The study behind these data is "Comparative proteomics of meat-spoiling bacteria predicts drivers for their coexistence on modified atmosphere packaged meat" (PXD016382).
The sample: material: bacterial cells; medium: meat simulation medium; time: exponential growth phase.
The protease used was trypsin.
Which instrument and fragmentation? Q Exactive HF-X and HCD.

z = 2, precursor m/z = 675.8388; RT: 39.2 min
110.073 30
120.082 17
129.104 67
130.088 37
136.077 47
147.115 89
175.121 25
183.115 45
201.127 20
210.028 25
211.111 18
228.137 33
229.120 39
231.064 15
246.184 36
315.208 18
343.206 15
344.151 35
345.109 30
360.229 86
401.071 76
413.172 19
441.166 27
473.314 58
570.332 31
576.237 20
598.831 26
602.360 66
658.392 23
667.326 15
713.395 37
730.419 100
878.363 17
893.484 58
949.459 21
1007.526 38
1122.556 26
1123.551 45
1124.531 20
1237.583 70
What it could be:
1. LN[Deamidated]DNYQEINVK - 90%
PTMs: deamidation on N2 | Elemental formula: C58H91N15O22 | Monoisotopic mass: 1349.6463 Da | Precursor mass error: +12.4 ppm | Explained intensity: 70% | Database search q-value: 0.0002 | Observed mass: 1349.663 Da | Residues whose order the peaks leave open: none
Explained peaks: {"y1-H2O": 129.10, "y1-NH3": 130.09, "imm Y": 136.08, "y1": 147.12, "a2": 201.13, "b2-H2O": 211.11, "int IN": 228.14, "b2": 229.12, "int N[Deamidated]D": 231.06, "y2": 246.18, "b3": 344.15, "int N[Deamidated]DN": 345.11, "y3": 360.23, "b4-NH3": 441.17, "y4": 473.31, "y5": 602.36, "prec-NH3++": 667.33, "y6-NH3": 713.40, "y6": 730.42, "b7": 878.36, "y7": 893.48, "y8": 1007.53, "y9": 1122.56, "y10": 1237.58}